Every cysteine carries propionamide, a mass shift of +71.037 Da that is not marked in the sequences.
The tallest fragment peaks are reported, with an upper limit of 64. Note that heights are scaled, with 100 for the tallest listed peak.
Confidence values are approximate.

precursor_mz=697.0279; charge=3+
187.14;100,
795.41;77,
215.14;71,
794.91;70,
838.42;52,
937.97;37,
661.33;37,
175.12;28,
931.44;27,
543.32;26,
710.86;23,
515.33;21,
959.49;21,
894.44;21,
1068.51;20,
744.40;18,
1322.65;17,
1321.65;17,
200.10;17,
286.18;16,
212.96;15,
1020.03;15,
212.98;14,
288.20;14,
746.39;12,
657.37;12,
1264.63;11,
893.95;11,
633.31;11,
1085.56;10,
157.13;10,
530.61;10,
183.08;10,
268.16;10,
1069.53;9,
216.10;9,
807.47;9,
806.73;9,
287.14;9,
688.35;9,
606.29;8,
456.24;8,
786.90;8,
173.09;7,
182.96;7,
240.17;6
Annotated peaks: [(175.12, "y1 +R"), (515.33, "y5"), (931.44, "y9"), (1068.51, "y10 +H"), (1264.63, "y12 +PV"), (1321.65, "y13 +G"), (661.33, "y13(2+)"), (710.86, "y14(2+) +V"), (746.39, "y15(2+) +A"), (794.91, "y16(2+) +P"), (838.42, "y17(2+) +S"), (937.97, "y19(2+) +AQ"), (215.14, "b2 +TL"), (286.18, "b3 +A"), (893.95, "y18-NH3(2+)"), (268.16, "b3-H2O"), (187.14, "a2"), (200.10, "AQ internal"), (216.10, "QS internal"), (795.41, "y16(2+) M+1"), (1322.65, "y13 M+1")]
First choice: TLAQSPAVGPVHGEDDLGAVR (99%)
Elemental formula: C89H145N27O31; Backbone bonds with an ion: 12 of 20; Stretches of unproven order: T1-L2, P10-V11, G13-D16, L17-V20

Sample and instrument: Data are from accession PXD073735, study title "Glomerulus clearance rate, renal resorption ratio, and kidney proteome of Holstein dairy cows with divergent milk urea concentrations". This sample is of Bos taurus origin. Experimental condition: strain: German Holstein; material: kidney cortex and medulla; medium: total mixed ration, 15% crude protein. Cleavage enzyme: trypsin. The mass spectrometer was Q Exactive HF.